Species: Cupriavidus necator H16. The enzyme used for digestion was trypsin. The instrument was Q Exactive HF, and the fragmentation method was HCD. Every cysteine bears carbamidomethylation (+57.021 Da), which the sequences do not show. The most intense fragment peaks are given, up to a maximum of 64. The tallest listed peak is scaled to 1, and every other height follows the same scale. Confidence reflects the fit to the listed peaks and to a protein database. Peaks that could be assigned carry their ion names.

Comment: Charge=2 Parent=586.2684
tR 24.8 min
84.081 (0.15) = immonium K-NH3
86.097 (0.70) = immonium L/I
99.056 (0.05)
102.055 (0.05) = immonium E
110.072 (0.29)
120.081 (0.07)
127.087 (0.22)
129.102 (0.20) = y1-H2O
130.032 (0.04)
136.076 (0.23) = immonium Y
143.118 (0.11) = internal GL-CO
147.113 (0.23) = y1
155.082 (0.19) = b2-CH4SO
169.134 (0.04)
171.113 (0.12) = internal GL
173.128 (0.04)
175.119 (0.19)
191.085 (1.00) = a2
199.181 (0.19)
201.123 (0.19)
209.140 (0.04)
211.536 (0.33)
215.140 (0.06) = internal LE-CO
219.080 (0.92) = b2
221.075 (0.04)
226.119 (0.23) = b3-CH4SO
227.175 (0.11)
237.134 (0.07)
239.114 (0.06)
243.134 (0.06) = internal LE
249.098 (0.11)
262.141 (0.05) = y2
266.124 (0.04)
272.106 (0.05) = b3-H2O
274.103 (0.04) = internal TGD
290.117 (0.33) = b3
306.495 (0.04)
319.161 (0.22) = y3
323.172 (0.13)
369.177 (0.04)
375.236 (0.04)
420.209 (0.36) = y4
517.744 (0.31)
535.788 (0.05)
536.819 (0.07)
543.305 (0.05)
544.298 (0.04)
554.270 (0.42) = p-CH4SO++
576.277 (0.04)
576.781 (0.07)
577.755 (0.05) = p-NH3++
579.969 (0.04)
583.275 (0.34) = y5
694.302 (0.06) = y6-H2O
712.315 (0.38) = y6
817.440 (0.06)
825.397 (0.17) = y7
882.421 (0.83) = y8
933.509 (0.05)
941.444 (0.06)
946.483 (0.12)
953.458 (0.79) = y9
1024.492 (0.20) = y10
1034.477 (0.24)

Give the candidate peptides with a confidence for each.
1. M[Oxidation]AAGLEYTGDK, high, 99%